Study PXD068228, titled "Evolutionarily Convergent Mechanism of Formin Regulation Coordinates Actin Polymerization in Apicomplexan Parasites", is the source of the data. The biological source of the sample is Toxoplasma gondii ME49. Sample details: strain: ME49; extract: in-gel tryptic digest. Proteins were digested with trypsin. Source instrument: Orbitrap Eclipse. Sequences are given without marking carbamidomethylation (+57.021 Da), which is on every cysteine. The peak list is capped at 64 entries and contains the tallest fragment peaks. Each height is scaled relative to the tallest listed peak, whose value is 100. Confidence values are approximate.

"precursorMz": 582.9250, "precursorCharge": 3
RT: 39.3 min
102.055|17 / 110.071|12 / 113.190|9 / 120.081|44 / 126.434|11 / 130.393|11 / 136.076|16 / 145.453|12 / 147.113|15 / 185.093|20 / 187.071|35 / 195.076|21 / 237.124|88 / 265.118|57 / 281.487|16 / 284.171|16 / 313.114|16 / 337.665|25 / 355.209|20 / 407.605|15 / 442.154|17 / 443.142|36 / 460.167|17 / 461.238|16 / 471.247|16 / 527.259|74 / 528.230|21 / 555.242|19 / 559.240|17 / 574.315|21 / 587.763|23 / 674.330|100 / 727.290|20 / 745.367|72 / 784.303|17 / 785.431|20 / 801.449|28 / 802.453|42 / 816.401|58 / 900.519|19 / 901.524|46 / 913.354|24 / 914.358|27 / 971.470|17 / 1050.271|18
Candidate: QTDDLGDGEAAFGDAHK 0.99
Elemental formula: C72H107N21O30 | Theoretical neutral mass: 1745.7493 Da | Mass error: +2.2 ppm | Share of listed intensity explained: 56% | Bond coverage: 10 of 16 | Protein match: SWI2/SNF2 Brahma-like putative (TGME49_320300, A0A125YUI6) | Order not shown by the fragments: Q1-D4, D7-E9, G13-D14
Marked peaks:
102.055 → immonium E
110.071 → immonium H
120.081 → immonium F
147.113 → y1
187.071 → int. GE
284.171 → y2
337.665 → y6(2+)
355.209 → y3
442.154 → b4-H2O
443.142 → b4-NH3
460.167 → b4
527.259 → y5
555.242 → b5-H2O
559.240 → y11(2+)
587.763 → y12(2+)
674.330 → y6
727.290 → b7-H2O
745.367 → y7
784.303 → b8-H2O
816.401 → y8
913.354 → b9-H2O
914.358 → b9-H2O+i